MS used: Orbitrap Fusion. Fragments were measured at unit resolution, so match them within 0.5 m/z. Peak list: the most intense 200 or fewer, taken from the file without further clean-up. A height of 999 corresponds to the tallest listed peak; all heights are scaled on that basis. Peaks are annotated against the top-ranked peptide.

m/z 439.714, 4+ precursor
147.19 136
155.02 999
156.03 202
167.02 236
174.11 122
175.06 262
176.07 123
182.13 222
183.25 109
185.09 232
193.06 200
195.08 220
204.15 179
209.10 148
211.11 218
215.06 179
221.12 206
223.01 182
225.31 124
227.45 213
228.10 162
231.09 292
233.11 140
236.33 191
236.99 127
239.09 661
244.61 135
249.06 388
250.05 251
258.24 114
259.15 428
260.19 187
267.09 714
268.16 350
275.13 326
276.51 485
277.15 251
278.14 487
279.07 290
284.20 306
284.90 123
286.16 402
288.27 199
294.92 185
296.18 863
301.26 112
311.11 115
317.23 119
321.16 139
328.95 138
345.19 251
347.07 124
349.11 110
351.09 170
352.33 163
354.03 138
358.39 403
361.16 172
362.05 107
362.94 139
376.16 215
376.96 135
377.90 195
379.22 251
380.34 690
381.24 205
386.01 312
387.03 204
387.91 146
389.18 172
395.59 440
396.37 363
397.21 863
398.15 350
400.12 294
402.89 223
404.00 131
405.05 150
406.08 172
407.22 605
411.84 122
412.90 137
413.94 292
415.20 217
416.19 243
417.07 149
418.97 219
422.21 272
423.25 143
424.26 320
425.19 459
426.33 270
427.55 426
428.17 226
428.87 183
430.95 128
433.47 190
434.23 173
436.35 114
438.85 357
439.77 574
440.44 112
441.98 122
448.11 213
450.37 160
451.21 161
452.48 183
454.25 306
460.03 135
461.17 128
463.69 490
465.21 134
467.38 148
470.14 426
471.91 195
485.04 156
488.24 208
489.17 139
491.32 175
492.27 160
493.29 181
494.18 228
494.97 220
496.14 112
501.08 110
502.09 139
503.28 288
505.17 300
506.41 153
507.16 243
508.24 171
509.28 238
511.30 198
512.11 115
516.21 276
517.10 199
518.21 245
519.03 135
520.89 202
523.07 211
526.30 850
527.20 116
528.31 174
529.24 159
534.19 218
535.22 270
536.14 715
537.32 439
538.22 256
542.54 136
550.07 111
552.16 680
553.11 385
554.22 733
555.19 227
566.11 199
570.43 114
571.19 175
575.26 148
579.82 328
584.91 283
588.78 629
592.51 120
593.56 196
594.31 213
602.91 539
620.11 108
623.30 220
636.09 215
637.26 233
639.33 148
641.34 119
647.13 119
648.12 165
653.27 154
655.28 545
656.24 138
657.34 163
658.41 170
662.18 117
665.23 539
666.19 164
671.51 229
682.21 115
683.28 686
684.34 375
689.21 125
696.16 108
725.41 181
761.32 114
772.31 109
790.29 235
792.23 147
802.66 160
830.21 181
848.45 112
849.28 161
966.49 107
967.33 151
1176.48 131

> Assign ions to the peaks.
y1 155.02
y2 286.16
y3 415.20
y4 552.16
y6 790.29
y6++ 395.59
y7++ 463.69
b2 296.18
b3 425.19
b4 554.22
b5 683.28
b7 966.49
b9++ 602.91
b10++ 671.51
b5-H2O 665.23
a3 397.21
b4 iso1 555.19
b5-H2O iso1 666.19
b5 iso1 684.34

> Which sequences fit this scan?
ER[Label:13C(6)15N(4)]EEEFK[Label:13C(6)15N(2)]THHEMK[Label:13C(6)15N(2)]
Probability correct: 0.99
Other possibilities: nothing close